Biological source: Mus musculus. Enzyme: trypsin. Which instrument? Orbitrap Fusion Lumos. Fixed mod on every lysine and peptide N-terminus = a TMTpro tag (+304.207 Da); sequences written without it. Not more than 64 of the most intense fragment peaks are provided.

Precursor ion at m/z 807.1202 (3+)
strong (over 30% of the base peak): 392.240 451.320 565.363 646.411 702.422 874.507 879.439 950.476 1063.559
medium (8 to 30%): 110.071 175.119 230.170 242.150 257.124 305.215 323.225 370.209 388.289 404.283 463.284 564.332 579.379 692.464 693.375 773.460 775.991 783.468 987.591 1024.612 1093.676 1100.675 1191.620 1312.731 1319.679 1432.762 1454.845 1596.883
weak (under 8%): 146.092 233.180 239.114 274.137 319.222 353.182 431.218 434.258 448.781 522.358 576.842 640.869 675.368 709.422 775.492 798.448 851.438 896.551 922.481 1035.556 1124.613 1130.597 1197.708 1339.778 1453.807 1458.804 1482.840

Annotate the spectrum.
y1 +K 451.32
y2 +N 565.36
y3 +H 702.42
y4 +A 773.46
y5 +T 874.51
y6 +I 987.59
y7 +L 1100.68
b2 +SA 463.28
b3 +T 564.33
b4 +E 693.38
b6 +N[Deamidated]A 879.44
b7 +A 950.48
b8 +I 1063.56
b9 +Q 1191.62
b10 +Q 1319.68
b11 +L 1432.76
y9-NH3 1339.78
b4-H2O 675.37
a6 851.44
a7 922.48
int(IQ) 242.15
int(QQ) 257.12
int(IQQ) 370.21
immonium H 110.07
tag ion 305.22

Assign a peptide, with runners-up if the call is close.
SATEN[Deamidated]AAIQQLITAHNK - probable, 95%

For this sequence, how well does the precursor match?
Theoretical m/z 807.1194; mass error +1.0 ppm.

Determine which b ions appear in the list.
b2, b3, b4, b6, b7, b8, b9, b10 and b11.

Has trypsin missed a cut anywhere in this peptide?
There are none.